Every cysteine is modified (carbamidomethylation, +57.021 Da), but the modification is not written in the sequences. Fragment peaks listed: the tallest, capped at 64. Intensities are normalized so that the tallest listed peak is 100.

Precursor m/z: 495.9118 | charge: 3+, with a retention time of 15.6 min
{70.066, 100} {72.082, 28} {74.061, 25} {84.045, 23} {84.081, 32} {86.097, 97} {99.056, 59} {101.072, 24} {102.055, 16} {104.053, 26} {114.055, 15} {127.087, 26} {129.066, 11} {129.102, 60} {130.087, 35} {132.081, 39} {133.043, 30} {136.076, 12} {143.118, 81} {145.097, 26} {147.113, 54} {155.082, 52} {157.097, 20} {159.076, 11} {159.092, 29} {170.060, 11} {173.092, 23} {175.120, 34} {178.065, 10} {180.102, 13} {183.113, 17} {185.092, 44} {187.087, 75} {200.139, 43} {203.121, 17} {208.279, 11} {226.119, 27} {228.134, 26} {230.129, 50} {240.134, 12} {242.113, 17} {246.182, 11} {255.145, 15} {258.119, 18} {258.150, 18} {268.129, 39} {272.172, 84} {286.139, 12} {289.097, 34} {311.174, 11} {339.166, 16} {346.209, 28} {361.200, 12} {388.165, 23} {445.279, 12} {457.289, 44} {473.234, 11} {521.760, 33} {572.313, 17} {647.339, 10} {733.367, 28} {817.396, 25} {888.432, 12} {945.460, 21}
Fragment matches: 175.120 y1 +R, 272.172 y2 +P, 457.289 y4 +GK, 572.313 y5 +D, 817.396 y8 +GGM, 888.432 y9 +A, 945.460 y10 +G, 473.234 y10++, 521.760 y11++ +P, 114.055 b1 +(ac)-A, 185.092 b2 +A, 286.139 b3 +T, 255.145 y2-NH3, 268.129 b3-H2O, 339.166 b4-H2O, 157.097 a2, 226.119 int. PGA, 242.113 int. SPG, 70.066 imm(P), 74.061 imm(T), 84.081 imm(K-NH3), 104.053 imm(M)
Best match: (ac)-AATASPGAGGMDGKPR
Probability: 99%
Modifications: acetylation on the N-terminus
Molecular formula: C60H100N20O22S
Theoretical neutral mass: 1484.7042 Da
Mass error: +6.3 ppm
Cleavages seen: 11 of 15
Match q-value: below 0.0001
From protein: Solute carrier family 25 member 11 (SLC25A11, A0ABI7ZSS2)
Organism: Felis catus
Observed mass: 1484.714 Da
Order not fixed by the main ion series: A4-S5, G9-M11, G13-K14

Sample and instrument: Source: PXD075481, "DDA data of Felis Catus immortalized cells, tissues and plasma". Derived from Felis catus. Sample conditions: material: brain tissue; health: healthy. Protein cleavage by trypsin. Setup: Q Exactive HF, HCD.